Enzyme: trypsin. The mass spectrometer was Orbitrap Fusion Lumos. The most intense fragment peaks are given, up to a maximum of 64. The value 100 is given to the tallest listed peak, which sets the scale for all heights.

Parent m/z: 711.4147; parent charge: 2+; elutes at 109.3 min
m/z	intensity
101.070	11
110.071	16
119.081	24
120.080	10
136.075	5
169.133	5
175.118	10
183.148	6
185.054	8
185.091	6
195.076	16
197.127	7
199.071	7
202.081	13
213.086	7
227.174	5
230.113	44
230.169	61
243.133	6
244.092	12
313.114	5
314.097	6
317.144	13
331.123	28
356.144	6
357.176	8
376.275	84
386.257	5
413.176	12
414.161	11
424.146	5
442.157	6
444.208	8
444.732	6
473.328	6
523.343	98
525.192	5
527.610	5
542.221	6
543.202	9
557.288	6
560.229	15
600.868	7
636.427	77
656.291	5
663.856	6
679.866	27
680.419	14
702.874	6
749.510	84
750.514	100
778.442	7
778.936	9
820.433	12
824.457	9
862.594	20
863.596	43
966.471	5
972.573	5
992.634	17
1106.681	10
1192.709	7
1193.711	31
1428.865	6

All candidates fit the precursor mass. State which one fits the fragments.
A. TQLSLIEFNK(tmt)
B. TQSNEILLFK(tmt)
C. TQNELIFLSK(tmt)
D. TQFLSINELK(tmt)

B
Matched b and y ions per candidate: 3 for A, 9 for B, 3 for C and 3 for D.

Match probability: 0.99
Fragment ions: 101.070 = imm Q; 120.080 = imm F; 202.081 = int(SN); 213.086 = b2-NH3; 227.174 = int(IL); 230.113 = b2; 230.169 = whole tag; 243.133 = int(EI); 244.092 = int(NE); 313.114 = int(SNE-H2O); 317.144 = b3; 331.123 = int(SNE); 357.176 = int(NEI); 376.275 = y1; 413.176 = b4-H2O; 414.161 = b4-NH3; 444.208 = int(SNEI); 523.343 = y2; 542.221 = b5-H2O; 543.202 = b5-NH3; 560.229 = b5; 636.427 = y3; 656.291 = b6-NH3; 749.510 = y4; 862.594 = y5; 1192.709 = y8